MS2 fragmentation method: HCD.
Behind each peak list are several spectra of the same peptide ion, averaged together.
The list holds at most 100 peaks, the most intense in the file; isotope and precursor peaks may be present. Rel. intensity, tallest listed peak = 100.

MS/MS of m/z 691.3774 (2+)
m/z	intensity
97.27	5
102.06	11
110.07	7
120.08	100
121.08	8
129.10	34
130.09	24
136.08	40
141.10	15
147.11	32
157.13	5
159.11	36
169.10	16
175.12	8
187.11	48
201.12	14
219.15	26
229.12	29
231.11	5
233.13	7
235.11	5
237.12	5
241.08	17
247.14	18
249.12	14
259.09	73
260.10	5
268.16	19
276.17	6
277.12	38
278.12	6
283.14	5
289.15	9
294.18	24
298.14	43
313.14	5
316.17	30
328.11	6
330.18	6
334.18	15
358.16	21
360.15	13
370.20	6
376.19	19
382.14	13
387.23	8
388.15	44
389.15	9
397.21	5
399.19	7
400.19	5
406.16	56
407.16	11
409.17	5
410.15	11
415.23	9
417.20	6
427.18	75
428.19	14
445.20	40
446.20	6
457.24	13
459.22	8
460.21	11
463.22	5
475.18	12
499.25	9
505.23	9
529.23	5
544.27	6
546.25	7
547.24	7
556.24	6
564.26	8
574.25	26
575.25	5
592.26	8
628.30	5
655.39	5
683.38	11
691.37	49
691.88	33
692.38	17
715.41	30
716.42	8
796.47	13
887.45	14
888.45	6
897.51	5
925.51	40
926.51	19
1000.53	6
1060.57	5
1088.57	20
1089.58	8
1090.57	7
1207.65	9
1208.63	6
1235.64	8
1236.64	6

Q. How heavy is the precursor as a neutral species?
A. The m/z less the proton mass (1.00728), all multiplied by 2, is 1380.740 Da.

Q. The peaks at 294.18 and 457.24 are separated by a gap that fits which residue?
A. The difference is 163.06, which corresponds to tyrosine (Y), residue mass 163.06.

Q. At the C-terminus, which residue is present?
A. Residue: lysine (K).

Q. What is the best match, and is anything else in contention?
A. ALNREVIEYFK, 99%

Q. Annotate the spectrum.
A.
| m/z | ion |
|---|---|
| 102.06 | imm. E |
| 120.08 | imm. F |
| 121.08 | imm. F iso1 |
| 129.10 | y1-H2O |
| 130.09 | y1-NH3 |
| 136.08 | imm. Y |
| 147.11 | y1 |
| 157.13 | a2 |
| 276.17 | y2-H2O |
| 294.18 | y2 |
| 457.24 | y3 |
| 655.39 | a6 |
| 683.38 | b6 |
| 691.37 | precursor²⁺ |
| 691.88 | precursor²⁺ iso1 |
| 692.38 | precursor²⁺ iso2 |
| 796.47 | b7 |
| 897.51 | a8 |
| 925.51 | b8 |
| 926.51 | b8 iso1 |
| 1060.57 | a9 |
| 1088.57 | b9 |
| 1089.58 | b9 iso1 |
| 1090.57 | b9 iso2 |
| 1207.65 | a10 |
| 1235.64 | b10 |
| 1236.64 | b10 iso1 |

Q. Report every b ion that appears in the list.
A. b6, b7, b8, b9 and b10.